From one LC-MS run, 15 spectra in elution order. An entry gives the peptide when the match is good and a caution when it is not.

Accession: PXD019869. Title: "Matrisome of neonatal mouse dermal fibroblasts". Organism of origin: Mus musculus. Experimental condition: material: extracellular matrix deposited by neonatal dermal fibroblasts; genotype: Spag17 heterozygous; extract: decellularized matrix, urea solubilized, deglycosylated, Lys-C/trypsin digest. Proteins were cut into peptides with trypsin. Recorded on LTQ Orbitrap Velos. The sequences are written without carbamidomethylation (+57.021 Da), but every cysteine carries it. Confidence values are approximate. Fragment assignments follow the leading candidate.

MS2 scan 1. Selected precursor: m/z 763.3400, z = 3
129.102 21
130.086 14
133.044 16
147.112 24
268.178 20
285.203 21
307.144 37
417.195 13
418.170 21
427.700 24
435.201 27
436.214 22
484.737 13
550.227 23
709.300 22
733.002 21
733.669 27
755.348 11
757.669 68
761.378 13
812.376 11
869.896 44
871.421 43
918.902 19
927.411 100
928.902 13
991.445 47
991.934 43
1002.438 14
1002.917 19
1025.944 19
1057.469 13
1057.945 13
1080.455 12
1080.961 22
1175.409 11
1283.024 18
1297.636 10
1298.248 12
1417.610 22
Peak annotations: 147.112 = y1 +K, 307.144 = y2 +C, 435.201 = y3 +Q, 550.227 = y4 +D, 1417.610 = y11, 709.300 = y11^2, 1080.455 = y17^2, 285.203 = b2 +KR, 871.421 = b7, 436.214 = b7^2, 484.737 = b8^2 +P, 812.376 = b13^2, 869.896 = b14^2 +D, 927.411 = b15^2 +D, 991.445 = b16^2 +Q, 129.102 = y1-H2O, 130.086 = y1-NH3, 418.170 = y3-NH3, 268.178 = b2-NH3, 427.700 = b7-NH3^2, 755.348 = b12-NH3^2, 918.902 = b15-NH3^2, 757.669 = precursor-NH3^3, 133.044 = imm C(cam), 1080.961 = y17^2+i
Sequence: KRPCNSQPCNQRPDDQCK
Estimated probability: 0.99
Other contenders: none in contention
Monoisotopic mass: 2287.0005 Da; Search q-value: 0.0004; Observed mass: 2286.998 Da

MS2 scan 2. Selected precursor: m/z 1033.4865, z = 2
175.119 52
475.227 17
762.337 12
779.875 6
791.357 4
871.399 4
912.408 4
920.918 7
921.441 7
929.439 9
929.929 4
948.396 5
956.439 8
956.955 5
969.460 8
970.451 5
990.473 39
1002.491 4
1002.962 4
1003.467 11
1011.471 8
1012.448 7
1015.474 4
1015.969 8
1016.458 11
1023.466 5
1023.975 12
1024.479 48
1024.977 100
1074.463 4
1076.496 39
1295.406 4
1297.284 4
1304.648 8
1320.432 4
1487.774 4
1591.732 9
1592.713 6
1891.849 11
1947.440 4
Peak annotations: 175.119 = y1 +R, 475.227 = y4 +QGD, 762.337 = y7 +TGE, 948.396 = y9 +GE, 1076.496 = y10 +K, 779.875 = y15^2, 920.918 = y18^2 +GPQ, 956.439 = y19^2 +A, 990.473 = b11, 1304.648 = b14 +KGE, 1591.732 = b17 +TGE, 1891.849 = b20 +QGD, 912.408 = y18-NH3^2, 1024.479 = precursor-H2O^2, 1024.977 = precursor-NH3^2
Sequence: GPAGPQGPRGDKGETGEQGDR
Estimated probability: 0.90
Other contenders: none in contention
Monoisotopic mass: 2064.9573 Da; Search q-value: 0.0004; Observed mass: 2064.958 Da

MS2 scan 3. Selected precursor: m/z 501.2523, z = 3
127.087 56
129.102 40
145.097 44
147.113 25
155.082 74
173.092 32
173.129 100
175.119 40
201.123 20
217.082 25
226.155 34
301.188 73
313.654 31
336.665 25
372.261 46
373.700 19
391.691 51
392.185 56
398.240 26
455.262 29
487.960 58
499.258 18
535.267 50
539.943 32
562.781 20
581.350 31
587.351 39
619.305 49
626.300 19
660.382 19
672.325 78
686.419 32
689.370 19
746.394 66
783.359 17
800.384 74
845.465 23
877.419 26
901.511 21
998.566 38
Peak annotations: 147.113 = y1 +K, 372.261 = y3 +PK, 587.351 = y5 +SQ, 686.419 = y6 +V, 901.511 = y8 +SQ, 998.566 = y9 +P, 173.092 = b2 +AT, 129.102 = y1-H2O, 155.082 = b2-H2O, 145.097 = a2
Sequence: ATDTDPSQVSQPKK
Estimated probability: 0.99
Other contenders: none in contention
Monoisotopic mass: 1500.7420 Da; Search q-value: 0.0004; Observed mass: 1500.735 Da

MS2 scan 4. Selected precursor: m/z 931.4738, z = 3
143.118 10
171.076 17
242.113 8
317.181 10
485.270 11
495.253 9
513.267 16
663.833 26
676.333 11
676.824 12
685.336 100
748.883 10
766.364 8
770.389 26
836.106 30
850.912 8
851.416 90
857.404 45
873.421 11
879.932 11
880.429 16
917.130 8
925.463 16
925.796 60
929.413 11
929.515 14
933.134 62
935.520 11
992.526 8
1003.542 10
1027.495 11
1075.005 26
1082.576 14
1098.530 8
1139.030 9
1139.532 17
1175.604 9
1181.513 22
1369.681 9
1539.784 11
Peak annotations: 992.526 = y10, 1003.542 = y23^2, 1082.576 = y25^2 +TG, 1175.604 = y27^2 +GE, 836.106 = y28^3 +R, 925.463 = precursor-H2O^3, 925.796 = precursor-NH3^3
Sequence: NGDRGETGPAGPAGPIGPAGARGPAGPQGPR
Estimated probability: 0.60
Other contenders: none in contention
Observed mass: 2791.400 Da

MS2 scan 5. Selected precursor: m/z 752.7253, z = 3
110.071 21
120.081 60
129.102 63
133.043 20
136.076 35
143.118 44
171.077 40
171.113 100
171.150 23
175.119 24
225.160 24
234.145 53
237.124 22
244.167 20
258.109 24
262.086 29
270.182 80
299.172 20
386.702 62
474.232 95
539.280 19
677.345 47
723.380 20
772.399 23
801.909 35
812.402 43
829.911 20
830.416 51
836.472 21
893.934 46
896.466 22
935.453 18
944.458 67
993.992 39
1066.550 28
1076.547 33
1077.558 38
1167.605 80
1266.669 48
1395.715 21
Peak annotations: 234.145 = y2 +SK, 723.380 = y6, 836.472 = y7 +I, 1066.550 = y9 +TE, 1167.605 = y10 +T, 1266.669 = y11 +V, 1395.715 = y12 +E, 812.402 = y14^2 +NN, 893.934 = y15^2 +Y, 944.458 = y16^2 +T, 993.992 = y17^2 +V, 171.113 = b2 +VA, 270.182 = b3 +V, 129.102 = y1-H2O, 935.453 = y16-H2O^2, 143.118 = a2, 120.081 = imm F, 136.076 = imm Y
Sequence: VAVVTYNNEVTTEIRFADSK
Estimated probability: 0.99
Other contenders: none in contention
Monoisotopic mass: 2255.1434 Da; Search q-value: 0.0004; Observed mass: 2255.154 Da

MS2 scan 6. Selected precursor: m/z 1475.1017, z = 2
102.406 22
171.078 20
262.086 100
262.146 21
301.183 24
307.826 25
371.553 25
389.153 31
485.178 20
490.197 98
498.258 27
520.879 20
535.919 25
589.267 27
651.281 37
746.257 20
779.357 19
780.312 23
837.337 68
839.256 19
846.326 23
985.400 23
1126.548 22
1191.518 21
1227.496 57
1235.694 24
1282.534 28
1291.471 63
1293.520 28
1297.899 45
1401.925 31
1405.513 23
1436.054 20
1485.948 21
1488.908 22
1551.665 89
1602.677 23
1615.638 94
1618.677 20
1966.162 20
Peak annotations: 651.281 = y5, 780.312 = y6 +E, 837.337 = y7 +G, 1291.471 = y10 +CM[+15.9949]F, 1615.638 = y13 +PNI, 262.086 = b2 +TC, 490.197 = b4 +ID, 589.267 = b5 +V
Sequence: TCIDVNECDLNPNICM[+15.9949]FGECENTK
Estimated probability: 0.90
Other contenders: none in contention
Monoisotopic mass: 2948.1755 Da; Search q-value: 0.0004; Observed mass: 2948.189 Da

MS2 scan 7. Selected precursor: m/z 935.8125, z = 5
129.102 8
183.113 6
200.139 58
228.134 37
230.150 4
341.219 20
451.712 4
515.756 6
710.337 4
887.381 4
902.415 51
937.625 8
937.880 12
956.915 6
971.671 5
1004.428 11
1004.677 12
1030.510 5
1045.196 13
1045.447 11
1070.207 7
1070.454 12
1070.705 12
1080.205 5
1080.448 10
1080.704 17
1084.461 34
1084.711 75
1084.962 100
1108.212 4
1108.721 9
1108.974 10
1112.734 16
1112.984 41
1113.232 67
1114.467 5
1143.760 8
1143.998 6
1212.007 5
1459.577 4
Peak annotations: 902.415 = y8, 451.712 = y8^2, 1030.510 = y9 +K, 515.756 = y9^2, 1212.007 = y21^2, 228.134 = b2 +NL, 341.219 = b3 +I, 887.381 = y15-H2O^2, 200.139 = a2
Sequence: NLIGTYMCICGPGYQRRPDGEGCIDENECQTKPGICENGR
Estimated probability: 0.60
Other contenders: none in contention
Observed mass: 4674.026 Da

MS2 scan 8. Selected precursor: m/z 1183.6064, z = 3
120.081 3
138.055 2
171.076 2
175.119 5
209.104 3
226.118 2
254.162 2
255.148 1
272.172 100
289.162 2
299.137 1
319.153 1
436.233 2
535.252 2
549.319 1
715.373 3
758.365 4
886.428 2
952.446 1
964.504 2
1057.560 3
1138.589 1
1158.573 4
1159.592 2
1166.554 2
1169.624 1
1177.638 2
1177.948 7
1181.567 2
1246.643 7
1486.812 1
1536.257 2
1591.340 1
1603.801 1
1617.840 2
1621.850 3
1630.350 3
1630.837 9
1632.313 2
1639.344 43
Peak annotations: 175.119 = y1 +R, 272.172 = y2 +P, 715.373 = y6, 1057.560 = y9 +LQT, 964.504 = y16^2, 209.104 = b2 +HA, 436.233 = b4 +QV, 549.319 = b5 +I, 1621.850 = b17, 1246.643 = b24^2, 1639.344 = b31^2, 254.162 = y2-H2O, 255.148 = y2-NH3, 319.153 = b3-H2O, 1630.350 = b31-H2O^2, 1630.837 = b31-NH3^2, 1177.948 = precursor-NH3^3
Sequence: HAQVISSSGIVSLGIGDRNIDRTDLQTITNDPR
Estimated probability: 0.90
Other contenders: none in contention
Monoisotopic mass: 3547.8343 Da; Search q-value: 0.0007; Observed mass: 3547.797 Da

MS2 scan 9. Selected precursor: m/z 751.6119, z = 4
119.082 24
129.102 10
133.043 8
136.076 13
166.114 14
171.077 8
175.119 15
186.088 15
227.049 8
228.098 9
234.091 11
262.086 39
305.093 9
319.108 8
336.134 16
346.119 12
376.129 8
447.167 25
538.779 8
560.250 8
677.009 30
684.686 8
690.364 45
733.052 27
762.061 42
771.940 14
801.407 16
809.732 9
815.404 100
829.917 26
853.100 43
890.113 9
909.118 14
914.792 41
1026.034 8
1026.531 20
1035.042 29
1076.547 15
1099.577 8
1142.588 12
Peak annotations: 175.119 = y1 +R, 166.114 = y2^2 +R, 771.940 = y13^2, 1035.042 = y18^2, 690.364 = y18^3, 733.052 = y20^3 +GA, 1142.588 = y21^2 +S, 762.061 = y21^3, 815.404 = y22^3 +C, 853.100 = y23^3 +I, 914.792 = y25^3 +GQ, 262.086 = b2 +TC, 319.108 = b3 +G, 447.167 = b4 +Q, 560.250 = b5 +I, 1026.034 = y18-H2O^2, 1026.531 = y18-NH3^2, 234.091 = a2, 186.088 = GQ internal, 305.093 = CSG internal, 346.119 = CGQ internal, 376.129 = CSGA internal, 133.043 = imm C(cam)
Sequence: TCGQICSGAPGEQDSRVNEILSALERR
Estimated probability: 0.90
Other contenders: none in contention
Monoisotopic mass: 3002.4298 Da; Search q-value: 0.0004; Observed mass: 3002.418 Da

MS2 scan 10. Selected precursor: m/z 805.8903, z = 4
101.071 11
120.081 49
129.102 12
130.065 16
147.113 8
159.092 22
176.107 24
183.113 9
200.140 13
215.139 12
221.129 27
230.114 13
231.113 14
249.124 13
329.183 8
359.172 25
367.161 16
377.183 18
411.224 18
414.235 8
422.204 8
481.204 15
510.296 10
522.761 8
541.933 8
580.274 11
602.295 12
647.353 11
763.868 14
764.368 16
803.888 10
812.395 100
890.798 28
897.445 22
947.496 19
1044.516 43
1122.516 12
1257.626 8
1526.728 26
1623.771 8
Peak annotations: 147.113 = y1 +K, 411.224 = y3 +TY, 510.296 = y4 +V, 647.353 = y5 +H, 897.445 = y7 +SY, 1044.516 = y8 +F, 522.761 = y8^2, 1257.626 = y10 +NV, 1526.728 = y13 +PGD, 763.868 = y13^2, 1623.771 = y14 +P, 812.395 = y14^2, 541.933 = y14^3, 249.124 = b2 +FT, 377.183 = b3 +Q, 129.102 = y1-H2O, 803.888 = y14-NH3^2, 231.113 = b2-H2O, 359.172 = b3-H2O, 221.129 = a2, 200.140 = KA internal, 230.114 = TQ internal, 329.183 = TQV internal, 367.161 = PPGD internal, 481.204 = PPGDN internal, 580.274 = PPGDNV internal, 101.071 = imm Q, 120.081 = imm F, 159.092 = imm W, 764.368 = y13^2+i
Sequence: FTQVTANSFKAEWSPPGDNVFSYHVTYK
Estimated probability: 0.90
Other contenders: none in contention
Monoisotopic mass: 3219.5302 Da; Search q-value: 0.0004; Observed mass: 3219.532 Da

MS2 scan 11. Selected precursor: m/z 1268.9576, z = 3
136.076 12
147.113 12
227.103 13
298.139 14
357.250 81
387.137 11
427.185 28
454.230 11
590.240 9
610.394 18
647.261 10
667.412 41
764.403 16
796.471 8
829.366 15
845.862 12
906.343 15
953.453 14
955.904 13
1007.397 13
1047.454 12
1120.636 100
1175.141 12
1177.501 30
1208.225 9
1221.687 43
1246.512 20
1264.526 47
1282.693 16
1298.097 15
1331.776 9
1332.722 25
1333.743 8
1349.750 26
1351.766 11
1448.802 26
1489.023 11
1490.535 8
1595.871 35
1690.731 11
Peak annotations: 147.113 = y1 +K, 357.250 = y3 +PI, 610.394 = y6 +PGV, 667.412 = y7 +G, 796.471 = y8 +E, 1120.636 = y11 +PNL, 1221.687 = y12 +T, 1349.750 = y13 +Q, 1448.802 = y14 +V, 1595.871 = y15 +F, 906.343 = b8, 1007.397 = b9 +T, 1177.501 = b11 +GL, 1264.526 = b12 +S, 1690.731 = b16, 845.862 = b16^2, 955.904 = b18^2 +YG, 1332.722 = y13-NH3, 1246.512 = b12-H2O, 227.103 = PE internal, 298.139 = PEA internal, 427.185 = PEAE internal, 454.230 = PNLE internal, 136.076 = imm Y
Sequence: GSETSHCFTGLSPEAEYGVTVFVQTPNLEGPGVPIK
Estimated probability: 0.90
Other contenders: none in contention
Monoisotopic mass: 3803.8353 Da; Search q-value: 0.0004; Observed mass: 3803.851 Da

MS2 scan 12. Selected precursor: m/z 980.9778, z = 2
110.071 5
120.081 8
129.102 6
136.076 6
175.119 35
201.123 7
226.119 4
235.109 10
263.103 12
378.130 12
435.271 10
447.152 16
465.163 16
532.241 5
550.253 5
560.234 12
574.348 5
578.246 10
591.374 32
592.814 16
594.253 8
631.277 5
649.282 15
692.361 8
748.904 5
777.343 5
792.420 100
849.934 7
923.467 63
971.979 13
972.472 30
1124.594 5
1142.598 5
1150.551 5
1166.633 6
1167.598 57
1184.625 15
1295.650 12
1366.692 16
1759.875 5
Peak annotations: 175.119 = y1 +R, 435.271 = y3 +FI, 591.374 = y4 +R, 1184.625 = y9, 592.814 = y9^2, 692.361 = y11^2 +AQ, 748.904 = y12^2 +L, 792.420 = y13^2 +S, 849.934 = y14^2 +D, 923.467 = y15^2 +F, 263.103 = b2 +DF, 378.130 = b3 +D, 465.163 = b4 +S, 578.246 = b5 +L, 649.282 = b6 +A, 777.343 = b7 +Q, 574.348 = y4-NH3, 1167.598 = y9-NH3, 1295.650 = y10-NH3, 1366.692 = y11-NH3, 447.152 = b4-H2O, 560.234 = b5-H2O, 631.277 = b6-H2O, 235.109 = a2, 550.253 = a5, 971.979 = precursor-H2O^2, 972.472 = precursor-NH3^2, 201.123 = SL internal, 226.119 = QP internal, 594.253 = PSFFD internal, 120.081 = imm F
Sequence: DFDSLAQPSFFDRFIR
Estimated probability: 0.99
Other contenders: none in contention
Monoisotopic mass: 1959.9479 Da; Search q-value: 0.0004; Observed mass: 1959.941 Da

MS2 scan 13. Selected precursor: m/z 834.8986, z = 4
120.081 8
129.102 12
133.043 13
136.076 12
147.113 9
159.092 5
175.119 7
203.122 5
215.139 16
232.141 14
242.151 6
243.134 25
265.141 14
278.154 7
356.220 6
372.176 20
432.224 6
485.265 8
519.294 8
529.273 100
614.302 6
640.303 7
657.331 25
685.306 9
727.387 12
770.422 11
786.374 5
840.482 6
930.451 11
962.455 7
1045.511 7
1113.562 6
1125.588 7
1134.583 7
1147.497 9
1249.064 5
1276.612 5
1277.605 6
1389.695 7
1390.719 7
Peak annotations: 175.119 = y1 +R, 232.141 = y2 +G, 432.224 = y4 +AE, 529.273 = y5 +P, 265.141 = y5^2, 657.331 = y6 +Q, 770.422 = y7 +L, 930.451 = y8 +C, 1147.497 = y10 +GC, 1249.064 = y22^2, 243.134 = b2 +LE, 372.176 = b3 +E, 485.265 = b4 +L, 614.302 = b5 +E, 727.387 = b6 +L, 640.303 = y6-NH3, 215.139 = a2, 242.151 = LQ internal, 356.220 = LEL internal, 133.043 = imm C(cam)
Sequence: LEELELLVSSLREQCTMGTGCCLQPAEGR
Estimated probability: 0.99
Other contenders: none in contention
Monoisotopic mass: 3335.5618 Da; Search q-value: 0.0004; Observed mass: 3335.565 Da

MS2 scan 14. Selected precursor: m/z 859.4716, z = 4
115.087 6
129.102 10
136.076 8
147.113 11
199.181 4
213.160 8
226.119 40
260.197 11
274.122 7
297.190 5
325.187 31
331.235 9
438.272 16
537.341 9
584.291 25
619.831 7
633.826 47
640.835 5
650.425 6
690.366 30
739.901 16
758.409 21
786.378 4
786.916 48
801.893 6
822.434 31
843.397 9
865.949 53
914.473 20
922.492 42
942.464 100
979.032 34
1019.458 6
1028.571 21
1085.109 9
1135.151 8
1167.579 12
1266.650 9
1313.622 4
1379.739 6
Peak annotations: 147.113 = y1 +K, 260.197 = y2 +L, 331.235 = y3 +A, 758.409 = y14^2, 786.916 = y15^2 +G, 822.434 = y16^2 +A, 865.949 = y17^2 +S, 922.492 = y18^2 +I, 979.032 = y19^2 +L, 1028.571 = y20^2 +V, 1085.109 = y21^2 +L, 786.378 = b8, 843.397 = b9 +G, 942.464 = b10 +V, 1167.579 = b12 +PQ, 584.291 = b12^2, 1266.650 = b13 +V, 633.826 = b13^2, 1379.739 = b14 +L, 690.366 = b14^2, 739.901 = b15^2 +V, 129.102 = y1-H2O, 914.473 = a10, 213.160 = VL internal, 226.119 = PQ internal, 325.187 = VPQ internal, 438.272 = PQVL internal, 537.341 = PQVLV internal, 650.425 = PQVLVL internal
Sequence: AGGSRVEEGVPQVLVLISAGPSSDEIRDSVVALK
Estimated probability: 0.90
Other contenders: none in contention
Monoisotopic mass: 3433.8417 Da; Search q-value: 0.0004; Observed mass: 3433.857 Da

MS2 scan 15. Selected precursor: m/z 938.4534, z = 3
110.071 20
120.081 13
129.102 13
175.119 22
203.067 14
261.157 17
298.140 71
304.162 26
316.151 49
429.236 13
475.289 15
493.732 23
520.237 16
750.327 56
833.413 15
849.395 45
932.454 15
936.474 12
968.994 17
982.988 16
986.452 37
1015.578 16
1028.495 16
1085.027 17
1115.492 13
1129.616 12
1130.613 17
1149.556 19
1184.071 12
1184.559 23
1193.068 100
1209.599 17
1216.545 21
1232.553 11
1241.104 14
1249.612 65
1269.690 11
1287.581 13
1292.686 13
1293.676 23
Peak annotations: 175.119 = y1 +R, 304.162 = y2 +E, 520.237 = y4 +SE, 750.327 = y6 +TE, 849.395 = y7 +V, 986.452 = y8 +H, 493.732 = y8^2, 1115.492 = y9 +E, 1216.545 = y10 +T, 1287.581 = y11 +A, 1028.495 = y17^2, 1085.027 = y18^2 +I, 1149.556 = y19^2 +E, 1193.068 = y20^2 +S, 1249.612 = y21^2 +I, 833.413 = y21^3, 203.067 = b2 +DS, 316.151 = b3 +I, 429.236 = b4 +I, 1269.690 = b11, 982.988 = b17^2, 1184.071 = y20-H2O^2, 1184.559 = y20-NH3^2, 1241.104 = y21-NH3^2, 298.140 = b3-H2O, 932.454 = precursor-H2O^3, 110.071 = imm H
Sequence: DSIISEINRLQQEATEHVTESEER
Estimated probability: 0.99
Other contenders: none in contention
Monoisotopic mass: 2812.3475 Da; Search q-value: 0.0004; Observed mass: 2812.338 Da